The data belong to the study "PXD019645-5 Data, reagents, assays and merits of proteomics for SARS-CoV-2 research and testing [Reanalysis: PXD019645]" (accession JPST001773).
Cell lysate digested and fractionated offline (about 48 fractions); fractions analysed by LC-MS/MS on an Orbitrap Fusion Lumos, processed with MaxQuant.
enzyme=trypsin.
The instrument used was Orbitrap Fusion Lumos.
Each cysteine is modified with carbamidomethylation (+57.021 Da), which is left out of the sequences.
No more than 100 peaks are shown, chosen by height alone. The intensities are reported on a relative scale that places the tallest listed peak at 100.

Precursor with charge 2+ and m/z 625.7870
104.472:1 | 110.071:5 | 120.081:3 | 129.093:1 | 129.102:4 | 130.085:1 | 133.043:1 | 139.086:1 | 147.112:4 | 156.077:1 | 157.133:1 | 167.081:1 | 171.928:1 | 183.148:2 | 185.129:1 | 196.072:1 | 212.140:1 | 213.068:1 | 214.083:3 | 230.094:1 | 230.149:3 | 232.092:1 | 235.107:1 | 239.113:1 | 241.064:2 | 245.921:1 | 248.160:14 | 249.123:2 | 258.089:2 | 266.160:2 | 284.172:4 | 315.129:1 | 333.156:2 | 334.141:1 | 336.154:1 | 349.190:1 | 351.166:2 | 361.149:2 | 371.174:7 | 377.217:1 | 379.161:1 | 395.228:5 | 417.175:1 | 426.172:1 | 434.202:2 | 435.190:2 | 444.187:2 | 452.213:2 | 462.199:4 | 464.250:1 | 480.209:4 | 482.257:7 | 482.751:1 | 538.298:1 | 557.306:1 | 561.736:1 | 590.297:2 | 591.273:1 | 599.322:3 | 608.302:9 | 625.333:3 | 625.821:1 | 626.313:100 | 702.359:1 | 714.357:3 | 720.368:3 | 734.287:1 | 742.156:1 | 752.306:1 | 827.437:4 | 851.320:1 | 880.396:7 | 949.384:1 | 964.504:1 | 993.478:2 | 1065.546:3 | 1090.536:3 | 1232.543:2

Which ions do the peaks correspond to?
y1 +K (147.112), y2 +H (284.172), y5 +SSV (557.306), y6 +Y (720.368), y7 +C (880.396), y8 +I (993.478), y9 +P (1090.536), b2 +CP (258.089), b3 +I (371.174), y1-H2O (129.102), y1-NH3 (130.085), y2-H2O (266.160), y6-H2O (702.359), b8-H2O (949.384), a1 (133.043), a2 (230.094), Imm-H (110.071)

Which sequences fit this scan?
1. CPICYSSVHK (0.99)

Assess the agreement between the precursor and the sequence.
The mass error is +0.9 ppm, as the calculated m/z is 625.7865.

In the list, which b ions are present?
b2 and b3.

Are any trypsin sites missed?
No missed sites.

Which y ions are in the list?
y1, y2, y5, y6, y7, y8 and y9.